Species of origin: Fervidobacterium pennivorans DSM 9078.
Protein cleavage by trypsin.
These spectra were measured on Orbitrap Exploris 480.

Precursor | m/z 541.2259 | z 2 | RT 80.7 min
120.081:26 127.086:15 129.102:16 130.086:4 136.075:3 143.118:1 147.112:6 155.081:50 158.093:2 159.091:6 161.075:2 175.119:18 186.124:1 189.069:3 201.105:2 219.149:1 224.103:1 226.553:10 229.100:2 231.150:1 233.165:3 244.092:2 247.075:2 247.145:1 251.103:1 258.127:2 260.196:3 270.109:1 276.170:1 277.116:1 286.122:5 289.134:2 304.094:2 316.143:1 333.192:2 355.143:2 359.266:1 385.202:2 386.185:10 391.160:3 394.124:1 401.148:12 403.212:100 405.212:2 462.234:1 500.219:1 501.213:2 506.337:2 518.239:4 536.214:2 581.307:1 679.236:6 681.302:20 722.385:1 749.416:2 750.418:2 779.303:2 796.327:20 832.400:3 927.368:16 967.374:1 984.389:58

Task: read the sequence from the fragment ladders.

The precursor m/z of 541.2259 at charge 2+ translates to a neutral mass of 1080.437 Da.

y series read C-terminus first; origin at water plus a proton (19.018):
y1 175.119: +156.101 = R
y3 403.212: +228.093 = maybe D + L/I, or E + V, or M + P, or N + N; order not shown
y4 518.239: +115.027 = D
y5 681.302: +163.063 = Y
y6 796.327: +115.025 = D
y7 927.368: +131.041 = M
y8 984.389: +57.021 = G
From: last y ion; to: whole peptide (MH+); difference: 97.06 = P

b series read N-terminus first; origin at a proton (1.007):
b2 155.081: +154.074 = maybe G + P; order not shown
b3 286.122: +131.041 = M
b4 401.148: +115.026 = D
b6 679.236: +278.088 = maybe D + Y, or M + M(+15.99); order not shown
Remaining mass between the last b ion and MH+ - H2O: 384.20 = residues left unassigned

The steps fix PGMDYD[228.093]R, where a mass stands for residues that they leave open.

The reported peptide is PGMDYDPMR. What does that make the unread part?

Gap 228.093 -> PM (228.093)
Total: 1080.437 Da calculated, 1080.437 Da from the precursor.

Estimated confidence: 99%
Peaks accounted for: 403.212 -> y3, 984.389 -> y8, 155.081 -> b2, 796.327 -> y6, 681.302 -> y5, 175.119 -> y1, 927.368 -> y7, 127.086 -> a2, 401.148 -> b4, 386.185 -> y3-NH3, 679.236 -> b6, 286.122 -> b3, 518.239 -> y4, 189.069 -> int. GM, 136.075 -> immonium Y, 229.100 -> int. PM, 385.202 -> y3-H2O, 289.134 -> y2-NH3, 161.075 -> int. GM-CO, 258.127 -> a3, 304.094 -> int. GMD, 158.093 -> y1-NH3, 779.303 -> y6-NH3, 247.075 -> int. MD, 201.105 -> int. PM-CO, 501.213 -> y4-NH3, 394.124 -> int. DYD